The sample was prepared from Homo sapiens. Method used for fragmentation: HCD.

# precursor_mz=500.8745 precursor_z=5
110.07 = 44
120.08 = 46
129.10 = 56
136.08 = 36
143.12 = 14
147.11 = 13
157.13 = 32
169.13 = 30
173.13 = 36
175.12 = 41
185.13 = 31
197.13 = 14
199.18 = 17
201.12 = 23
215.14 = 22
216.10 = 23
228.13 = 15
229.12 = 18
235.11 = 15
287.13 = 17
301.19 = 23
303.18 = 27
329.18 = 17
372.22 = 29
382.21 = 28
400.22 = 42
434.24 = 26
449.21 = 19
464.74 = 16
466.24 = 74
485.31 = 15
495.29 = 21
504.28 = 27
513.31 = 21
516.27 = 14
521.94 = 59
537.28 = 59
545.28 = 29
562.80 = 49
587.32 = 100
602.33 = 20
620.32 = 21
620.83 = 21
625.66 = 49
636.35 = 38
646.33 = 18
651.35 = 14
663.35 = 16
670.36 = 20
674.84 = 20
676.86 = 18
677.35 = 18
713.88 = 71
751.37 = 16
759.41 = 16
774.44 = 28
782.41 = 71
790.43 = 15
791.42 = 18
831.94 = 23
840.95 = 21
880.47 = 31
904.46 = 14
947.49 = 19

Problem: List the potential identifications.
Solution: {"IATGGIIDPVHSHRVPVDVAYQR": 0.99}

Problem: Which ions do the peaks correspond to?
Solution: y1 (175.12), y2 (303.18), y3 (466.24), y4 (537.28), y5 (636.35), y6 (751.37), y8 (947.49), y11 2+ (670.36), y12 2+ (713.88), y13 2+ (782.41), y13 3+ (521.94), y14 2+ (831.94), y15 2+ (880.47), y15 3+ (587.32), y16 3+ (625.66), y17 3+ (663.35), b2 (185.13), b5 (400.22), b6 (513.31), y3-NH3 (449.21), b5-H2O (382.21), b6-H2O (495.29), a2 (157.13), a5 (372.22), a6 (485.31), int(PV-CO) (169.13), int(PV) (197.13), int(ID-CO) (201.12), int(TGG) (216.10), int(GGI) (228.13), int(ID) (229.12), int(AY) (235.11), int(ATGG) (287.13), int(TGGI) (329.18), Imm-H (110.07), Imm-Y (136.08)